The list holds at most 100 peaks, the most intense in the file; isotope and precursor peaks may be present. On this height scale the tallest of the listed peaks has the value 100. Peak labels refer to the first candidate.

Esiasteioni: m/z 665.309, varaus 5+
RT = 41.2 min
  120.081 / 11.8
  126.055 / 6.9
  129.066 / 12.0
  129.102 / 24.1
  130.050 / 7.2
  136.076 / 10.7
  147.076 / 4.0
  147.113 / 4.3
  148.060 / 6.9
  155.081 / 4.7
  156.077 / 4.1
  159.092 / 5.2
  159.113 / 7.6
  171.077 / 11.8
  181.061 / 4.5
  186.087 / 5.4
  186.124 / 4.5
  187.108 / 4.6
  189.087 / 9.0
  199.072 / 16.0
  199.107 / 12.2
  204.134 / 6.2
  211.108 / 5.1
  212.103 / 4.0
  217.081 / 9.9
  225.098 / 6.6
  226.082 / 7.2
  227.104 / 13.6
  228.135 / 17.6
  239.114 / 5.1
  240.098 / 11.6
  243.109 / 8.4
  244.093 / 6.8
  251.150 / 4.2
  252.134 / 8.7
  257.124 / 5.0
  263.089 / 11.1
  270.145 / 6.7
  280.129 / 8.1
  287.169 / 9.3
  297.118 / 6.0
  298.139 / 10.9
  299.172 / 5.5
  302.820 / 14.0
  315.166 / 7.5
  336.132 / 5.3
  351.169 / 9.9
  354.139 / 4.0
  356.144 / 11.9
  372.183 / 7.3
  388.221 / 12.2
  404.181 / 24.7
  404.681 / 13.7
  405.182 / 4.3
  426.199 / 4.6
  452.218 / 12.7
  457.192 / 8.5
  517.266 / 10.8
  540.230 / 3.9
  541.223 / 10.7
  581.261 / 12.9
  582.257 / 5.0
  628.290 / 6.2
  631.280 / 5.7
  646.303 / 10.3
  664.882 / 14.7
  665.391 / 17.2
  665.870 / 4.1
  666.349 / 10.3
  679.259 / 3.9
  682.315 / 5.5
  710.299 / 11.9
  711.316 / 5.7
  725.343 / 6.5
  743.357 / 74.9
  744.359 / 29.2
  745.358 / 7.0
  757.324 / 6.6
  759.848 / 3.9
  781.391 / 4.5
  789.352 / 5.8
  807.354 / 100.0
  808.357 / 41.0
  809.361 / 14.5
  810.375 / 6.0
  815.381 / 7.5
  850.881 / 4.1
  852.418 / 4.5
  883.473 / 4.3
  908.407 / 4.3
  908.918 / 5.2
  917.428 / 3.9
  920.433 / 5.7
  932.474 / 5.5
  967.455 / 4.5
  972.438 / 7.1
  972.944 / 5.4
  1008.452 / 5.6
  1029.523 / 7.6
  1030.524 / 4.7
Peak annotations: y1 +K (147.113); y2 +G (204.134); y3 +M[+15.9949] (351.169); y4 +T (452.218); y5 +E (581.261); y6 +E (710.299); y7 +P (807.354); y7++ (404.181); y8 +I (920.433); b2 +ES (217.081); b15++ (917.428); y1-H2O (129.102); y2-H2O (186.124); y2-NH3 (187.108); y3-CH4SO (287.169); y4-CH4SO (388.221); y6-CH4SO (646.303); y7-CH4SO (743.357); y7-H2O (789.352); y7-CH4SO++ (372.183); b2-H2O (199.072); b3-H2O (298.139); b4-H2O (426.199); b5-H2O (541.223); b15-H2O++ (908.407); b16-H2O++ (972.438); b17-NH3++ (1008.452); a2 (189.087); int SVQ (315.166); int HSE-H2O (336.132); int HSE (354.139); int PEE (356.144); int PEET (457.192); imm F (120.081); y7++ iso1 (404.681); y7++ iso2 (405.182); y7-CH4SO iso1 (744.359); y7-CH4SO iso2 (745.358); y7 iso1 (808.357); y7 iso2 (809.361); b16-H2O++ iso1 (972.944)
Putative peptide: ESVQDLHSEKKM[+15.9949]FEEQANQQIPEETM[+15.9949]GK
Conf.: 0.90
Competing matches: nothing close
Chemical formula: C138H220N38O53S2 | Theoretical neutral mass: 3321.5129 Da | Protein match: Uncharacterized protein (ALT_2405, A0AAN4PE96) | Neutral mass: 3321.509 Da

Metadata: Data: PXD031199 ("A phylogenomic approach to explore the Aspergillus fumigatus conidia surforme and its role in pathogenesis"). Recorded for this sample: material: conidial surface peptides (trypsin shaving); medium: potato dextrose agar. The enzyme used for digestion was trypsin. The data come from Q Exactive HF.